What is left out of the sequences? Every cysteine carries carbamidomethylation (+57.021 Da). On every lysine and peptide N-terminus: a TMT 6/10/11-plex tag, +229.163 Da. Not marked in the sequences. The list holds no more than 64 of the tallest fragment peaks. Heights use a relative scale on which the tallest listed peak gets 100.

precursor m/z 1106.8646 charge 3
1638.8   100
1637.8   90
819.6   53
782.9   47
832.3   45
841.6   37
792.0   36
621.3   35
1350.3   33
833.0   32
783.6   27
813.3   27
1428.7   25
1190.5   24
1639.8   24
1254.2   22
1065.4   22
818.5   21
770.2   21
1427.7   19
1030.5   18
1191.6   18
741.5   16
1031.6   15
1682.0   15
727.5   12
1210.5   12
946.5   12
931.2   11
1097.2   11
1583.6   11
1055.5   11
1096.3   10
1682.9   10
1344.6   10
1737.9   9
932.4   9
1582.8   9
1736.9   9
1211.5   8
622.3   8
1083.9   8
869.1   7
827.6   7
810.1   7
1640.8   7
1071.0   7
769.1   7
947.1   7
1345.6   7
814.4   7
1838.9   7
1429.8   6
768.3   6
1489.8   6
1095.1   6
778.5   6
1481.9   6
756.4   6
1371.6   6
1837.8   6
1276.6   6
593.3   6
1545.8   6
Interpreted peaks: 621.3 b3 | 622.3 b3 isotope | 741.5 b10^2 | 756.4 y4 | 768.3 b4 | 792.0 b11^2 | 813.3 y5 | 814.4 y5 isotope | 819.6 y14^2 | 841.6 b12^2 | 869.1 y15^2 | 931.2 b5 | 946.5 b14^2 | 1030.5 b6 | 1031.6 b6 isotope | 1055.5 b16^2 | 1065.4 y19^2 | 1083.9 b17^2 | 1096.3 y8 | 1190.5 b7 | 1191.6 b7 isotope | 1210.5 y10 | 1211.5 y10 isotope | 1276.6 y22^2 | 1344.6 b9 | 1345.6 b9 isotope | 1427.7 y12 | 1481.9 b10 | 1582.8 b11 | 1637.8 y14 | 1638.8 y14 isotope | 1682.0 b12 | 1682.9 b12 isotope | 1736.9 y15 | 1737.9 y15 isotope | 1837.8 y16 | 1838.9 y16 isotope
Proposed sequence: LYDFYVCPGHTVPIGCGGPGEGYCGK 99%
Molecular formula: C143[13C]8H222N34[15N]2O42S3
Mass error: +0.2 ppm
Share of listed intensity explained: 63%
Bonds covered: 15 of 25
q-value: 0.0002

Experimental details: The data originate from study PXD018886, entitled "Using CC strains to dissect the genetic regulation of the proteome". Derived from Mus musculus. Liver lysed in urea/EPPS, reduced, alkylated, Lys-C/trypsin digested, TMT11plex labelled with pooled reference channel, basic pH reversed-phase fractionation (12 of 24 fractions), nanoLC on Accucore C18, Orbitrap Fusion Lumos SPS-MS3. Recorded for this sample: material: liver; strain: Collaborative Cross inbred strains (mixed); mixed: 10 Collaborative Cross mice of both sexes plus pooled reference channel. The proteins were cleaved with trypsin. Peptides were fragmented with CID and the spectra were recorded on Orbitrap Fusion Lumos. Fragment masses are of low resolution, good to about 0.5 m/z.